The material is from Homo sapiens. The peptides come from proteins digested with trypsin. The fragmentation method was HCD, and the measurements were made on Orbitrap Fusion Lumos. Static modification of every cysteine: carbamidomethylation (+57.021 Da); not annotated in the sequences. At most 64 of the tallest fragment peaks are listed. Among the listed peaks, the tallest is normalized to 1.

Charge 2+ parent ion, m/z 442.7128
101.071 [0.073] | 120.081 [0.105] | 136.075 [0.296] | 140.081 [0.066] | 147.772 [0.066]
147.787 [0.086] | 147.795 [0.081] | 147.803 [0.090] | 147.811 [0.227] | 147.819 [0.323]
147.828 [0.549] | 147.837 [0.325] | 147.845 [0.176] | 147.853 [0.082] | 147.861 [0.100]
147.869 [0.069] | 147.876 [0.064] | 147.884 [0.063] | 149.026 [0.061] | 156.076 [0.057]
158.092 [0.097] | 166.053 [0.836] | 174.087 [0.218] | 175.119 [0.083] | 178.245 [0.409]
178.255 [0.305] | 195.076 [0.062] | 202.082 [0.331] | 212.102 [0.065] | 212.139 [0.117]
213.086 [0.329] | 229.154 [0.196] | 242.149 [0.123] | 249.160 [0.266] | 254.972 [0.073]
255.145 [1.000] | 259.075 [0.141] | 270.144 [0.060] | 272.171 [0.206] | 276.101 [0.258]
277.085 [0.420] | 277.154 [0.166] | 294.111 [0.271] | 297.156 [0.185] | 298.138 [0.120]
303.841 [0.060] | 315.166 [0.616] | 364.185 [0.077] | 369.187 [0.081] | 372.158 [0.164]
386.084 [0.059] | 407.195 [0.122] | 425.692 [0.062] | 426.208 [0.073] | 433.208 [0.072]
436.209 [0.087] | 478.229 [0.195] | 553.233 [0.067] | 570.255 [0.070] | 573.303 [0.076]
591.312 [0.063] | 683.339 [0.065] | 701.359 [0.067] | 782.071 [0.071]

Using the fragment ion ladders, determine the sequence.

Precursor neutral mass is 883.411 Da (m/z 442.7128, charge state 2+).

y series, read from the C-terminus, starting from water plus a proton (19.018):
y1 166.053: +147.035 = M(+15.99)
y2 294.111: +128.058 = Q
y3 407.195: +113.084 = L/I
y4 570.255: +163.060 = Y
y5 683.339: +113.084 = L/I
Subtract the last y ion from the whole peptide (MH+): 201.08 = maybe N + S; order not shown

b series, reading in from the N-terminus, initial value a proton (1.007):
b2 202.082: +201.075 = maybe N + S; order not shown
b3 315.166: +113.084 = L/I
b4 478.229: +163.063 = Y
b5 591.312: +113.083 = L/I
What is left from the last b ion to MH+ less water: 275.10 = maybe M(+15.99) + Q; order not shown

So far the sequence reads [201.075]LYLQM(ox), with masses in place of the unread parts. L = Leu or Ile.

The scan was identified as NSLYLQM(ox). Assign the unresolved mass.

NS accounts for the 201.075 gap (calc. 201.075).
Calculated mass 883.411 Da; observed 883.411 Da.

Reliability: 0.99
Annotated peaks: imm(Q) 101.071, imm(Y) 136.075, y1 166.053, a2 174.087, b2 202.082, y2-H2O 276.101, y2-NH3 277.085, y2 294.111, b3-H2O 297.156, b3-NH3 298.138, b3 315.166, internal SLY 364.185, y3 407.195, b4 478.229, y4-NH3 553.233, y4 570.255, b5-H2O 573.303, b5 591.312, y5 683.339, b6-H2O 701.359